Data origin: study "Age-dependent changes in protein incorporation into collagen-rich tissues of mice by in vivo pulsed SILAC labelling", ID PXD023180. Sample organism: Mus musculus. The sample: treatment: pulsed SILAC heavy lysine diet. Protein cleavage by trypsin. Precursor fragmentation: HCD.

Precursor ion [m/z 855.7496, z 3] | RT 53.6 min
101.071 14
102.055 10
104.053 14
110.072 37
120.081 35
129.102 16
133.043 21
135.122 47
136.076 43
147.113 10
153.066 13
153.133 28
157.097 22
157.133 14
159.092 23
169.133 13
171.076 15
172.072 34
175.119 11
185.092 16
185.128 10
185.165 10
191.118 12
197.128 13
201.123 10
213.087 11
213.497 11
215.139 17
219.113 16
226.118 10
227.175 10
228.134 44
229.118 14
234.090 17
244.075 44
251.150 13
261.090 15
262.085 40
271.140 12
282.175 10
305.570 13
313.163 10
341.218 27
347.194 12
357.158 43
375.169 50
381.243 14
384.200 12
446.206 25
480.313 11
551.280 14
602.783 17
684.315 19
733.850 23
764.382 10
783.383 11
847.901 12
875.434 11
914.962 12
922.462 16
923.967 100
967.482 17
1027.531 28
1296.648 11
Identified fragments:
m/z 153.13: y1 +K[Label:13C(6)]
m/z 282.18: y2 +E
m/z 381.24: y3 +V
m/z 480.31: y4 +V
m/z 1296.65: y12
m/z 875.43: y16++
m/z 923.97: y17++ +P
m/z 967.48: y18++ +S
m/z 262.09: b2 +C[Carbamidomethyl]T
m/z 375.17: b3 +L
m/z 446.21: b4 +A
m/z 135.12: y1-H2O
m/z 914.96: y17-H2O++
m/z 244.08: b2-H2O
m/z 357.16: b3-H2O
m/z 133.04: a1
m/z 234.09: a2
m/z 157.10: int. SP-CO
m/z 157.13: int. LA-CO
m/z 185.09: int. SP
m/z 185.13: int. LA
m/z 197.13: int. TL-H2O
m/z 201.12: int. IS
m/z 215.14: int. TL
m/z 229.12: int. DI
m/z 551.28: int. PPLQD
m/z 101.07: imm. Q
m/z 102.06: imm. E
m/z 110.07: imm. H
m/z 136.08: imm. Y
m/z 159.09: imm. W
Best match: C[Carbamidomethyl]TLAWSPPLQDGGSDISHYVVEK[Label:13C(6)]
Assignment confidence: 99%
Calculated mass: 2564.2313 Da; Share of listed intensity explained: 59%; Bond coverage: 11 of 22; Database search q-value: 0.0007; Protein match: Titin (Ttn, A2ASS6); Location: 25525-25547; Order not shown by the fragments: C1-T2, P8-D11, G12-Y19